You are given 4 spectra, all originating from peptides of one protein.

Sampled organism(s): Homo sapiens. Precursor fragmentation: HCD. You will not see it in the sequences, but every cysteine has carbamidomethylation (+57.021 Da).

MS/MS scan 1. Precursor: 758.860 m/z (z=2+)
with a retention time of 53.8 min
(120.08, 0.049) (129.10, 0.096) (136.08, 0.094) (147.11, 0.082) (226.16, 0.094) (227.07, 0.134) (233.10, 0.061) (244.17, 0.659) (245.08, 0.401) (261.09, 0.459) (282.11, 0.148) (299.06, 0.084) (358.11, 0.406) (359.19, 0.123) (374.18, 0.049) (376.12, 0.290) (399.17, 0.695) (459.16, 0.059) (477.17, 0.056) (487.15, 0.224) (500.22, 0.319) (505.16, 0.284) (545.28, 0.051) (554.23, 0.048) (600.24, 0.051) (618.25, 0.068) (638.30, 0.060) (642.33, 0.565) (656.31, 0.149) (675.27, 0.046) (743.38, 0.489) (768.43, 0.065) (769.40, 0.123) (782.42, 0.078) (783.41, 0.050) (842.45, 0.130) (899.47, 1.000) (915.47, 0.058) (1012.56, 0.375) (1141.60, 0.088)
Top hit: Q(+0.98)DMEIGVTPWDPK
Conf.: high
Peak annotations: y8 = 899.47 | PWD internal = 399.17 | y2 = 244.17 | y5 = 642.33 | y6 = 743.38 | ME internal = 261.09 | b3-H2O = 358.11 | b2 = 245.08 | y9 = 1012.56 | TPWD internal = 500.22 | b3 = 376.12 | b4 = 505.16 | b4-H2O = 487.15 | b2-H2O = 227.07 | y7 = 842.45 | y3 = 359.19 | y1-H2O = 129.10 | y2-H2O = 226.16 | y10 = 1141.60 | y1 = 147.11 | b5 = 618.25 | ME-CO internal = 233.10 | a4 = 477.17 | y4 = 545.28 | b5-H2O = 600.24 | MEI internal = 374.18 | b6 = 675.27

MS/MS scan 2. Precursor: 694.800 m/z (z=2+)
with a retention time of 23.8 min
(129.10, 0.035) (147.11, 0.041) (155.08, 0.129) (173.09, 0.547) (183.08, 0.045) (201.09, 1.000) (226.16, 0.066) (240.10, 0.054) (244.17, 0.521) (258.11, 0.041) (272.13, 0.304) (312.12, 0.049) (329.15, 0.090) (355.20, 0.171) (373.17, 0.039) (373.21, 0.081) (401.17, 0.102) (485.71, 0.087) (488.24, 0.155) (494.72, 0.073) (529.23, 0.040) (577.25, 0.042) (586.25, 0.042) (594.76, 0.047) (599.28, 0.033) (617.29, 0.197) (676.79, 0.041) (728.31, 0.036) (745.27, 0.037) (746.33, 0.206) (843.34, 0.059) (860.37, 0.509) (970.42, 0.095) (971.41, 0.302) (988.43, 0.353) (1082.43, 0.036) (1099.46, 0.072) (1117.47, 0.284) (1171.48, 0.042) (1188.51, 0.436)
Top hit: AEAEQNEEDEPK
Conf.: high
Peak annotations: b2 = 201.09 | a2 = 173.09 | y2 = 244.17 | y7 = 860.37 | y10 = 1188.51 | y8 = 988.43 | b3 = 272.13 | y8-NH3 = 971.41 | y9 = 1117.47 | y6 = 746.33 | y5 = 617.29 | y3-H2O = 355.20 | y4 = 488.24 | b4 = 401.17 | y8-H2O = 970.42 | AEQ internal = 329.15 | y8-H2O^2+ = 485.71 | y3 = 373.21 | y8^2+ = 494.72 | y9-H2O = 1099.46 | y2-H2O = 226.16 | y7-NH3 = 843.34 | EQ-H2O internal = 240.10 | y10^2+ = 594.76 | b2-H2O = 183.08 | y10-NH3^2+ = 586.25 | y10-NH3 = 1171.48 | y1 = 147.11 | EQ internal = 258.11 | b5 = 529.23 | a4 = 373.17 | y6-H2O = 728.31 | y1-H2O = 129.10

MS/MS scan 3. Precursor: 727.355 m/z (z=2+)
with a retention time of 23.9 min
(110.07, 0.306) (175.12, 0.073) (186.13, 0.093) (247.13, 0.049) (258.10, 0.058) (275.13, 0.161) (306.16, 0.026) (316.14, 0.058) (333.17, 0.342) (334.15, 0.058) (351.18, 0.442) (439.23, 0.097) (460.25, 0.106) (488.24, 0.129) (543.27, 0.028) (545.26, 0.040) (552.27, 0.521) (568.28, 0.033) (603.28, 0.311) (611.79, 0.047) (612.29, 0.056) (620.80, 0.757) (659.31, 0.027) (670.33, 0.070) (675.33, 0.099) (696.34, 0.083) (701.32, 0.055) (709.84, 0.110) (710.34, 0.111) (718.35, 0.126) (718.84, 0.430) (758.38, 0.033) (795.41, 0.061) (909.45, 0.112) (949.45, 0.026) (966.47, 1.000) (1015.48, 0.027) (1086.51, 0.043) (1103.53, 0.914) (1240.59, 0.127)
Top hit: NVHHGNVQETYR
Conf.: high
Peak annotations: y8 = 966.47 | y9 = 1103.53 | y10^2+ = 620.80 | y9^2+ = 552.27 | b3 = 351.18 | precursor-NH3^2+ = 718.84 | b3-H2O = 333.17 | H immonium = 110.07 | HH internal = 275.13 | b4 = 488.24 | y10 = 1240.59 | precursor-H2O^2+ = 718.35 | y7 = 909.45 | a4 = 460.25 | y3 = 439.23 | a2 = 186.13 | y5 = 696.34 | y1 = 175.12 | y11^2+ = 670.33 | y6 = 795.41 | b3-NH3 = 334.15 | y10-NH3^2+ = 612.29 | HH-CO internal = 247.13 | y10-H2O^2+ = 611.79 | y9-NH3 = 1086.51 | b5 = 545.26 | y4 = 568.28 | b7 = 758.38 | y9-H2O^2+ = 543.27 | b9 = 1015.48 | b6 = 659.31 | y8-NH3 = 949.45

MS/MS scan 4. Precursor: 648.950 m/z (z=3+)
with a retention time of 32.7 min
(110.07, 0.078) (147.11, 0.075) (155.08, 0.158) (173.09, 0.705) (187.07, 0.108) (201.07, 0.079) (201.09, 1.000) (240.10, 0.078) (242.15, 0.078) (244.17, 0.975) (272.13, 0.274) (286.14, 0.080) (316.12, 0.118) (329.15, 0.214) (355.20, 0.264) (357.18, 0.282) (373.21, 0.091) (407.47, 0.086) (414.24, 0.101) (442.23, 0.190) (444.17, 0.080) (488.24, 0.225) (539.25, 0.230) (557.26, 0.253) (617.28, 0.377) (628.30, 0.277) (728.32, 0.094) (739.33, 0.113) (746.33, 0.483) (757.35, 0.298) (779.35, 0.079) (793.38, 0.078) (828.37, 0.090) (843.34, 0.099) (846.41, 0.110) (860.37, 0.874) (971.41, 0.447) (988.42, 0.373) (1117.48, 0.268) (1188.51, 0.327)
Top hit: AEAGLDAEAEQNEEDEPK
Conf.: fairly high
Peak annotations: b2 = 201.09 | y2 = 244.17 | y7 = 860.37 | a2 = 173.09 | y6 = 746.33 | y8-NH3 = 971.41 | y5 = 617.28 | y8 = 988.42 | y10 = 1188.51 | b8 = 757.35 | AGLD internal = 357.18 | b7 = 628.30 | b3 = 272.13 | y9 = 1117.48 | y3-H2O = 355.20 | b6 = 557.26 | b6-H2O = 539.25 | y4 = 488.24 | b4 = 329.15 | b5 = 442.23 | DAE internal = 316.12 | b8-H2O = 739.33 | DA internal = 187.07 | a5 = 414.24 | y7-NH3 = 843.34 | y6-H2O = 728.32 | y3 = 373.21 | b9 = 828.37 | GLD internal = 286.14 | AGL internal = 242.15 | y1 = 147.11

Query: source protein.
G protein-activated inward rectifier potassium channel 4 (KCNJ5, P48544).

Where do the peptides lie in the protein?
QDMEIGVTPWDPK (11-23), NVHHGNVQETYR (61-72), AEAGLDAEAEQNEEDEPK (390-407), AEAEQNEEDEPK (396-407).

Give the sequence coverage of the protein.
43 of its 419 residues (10%).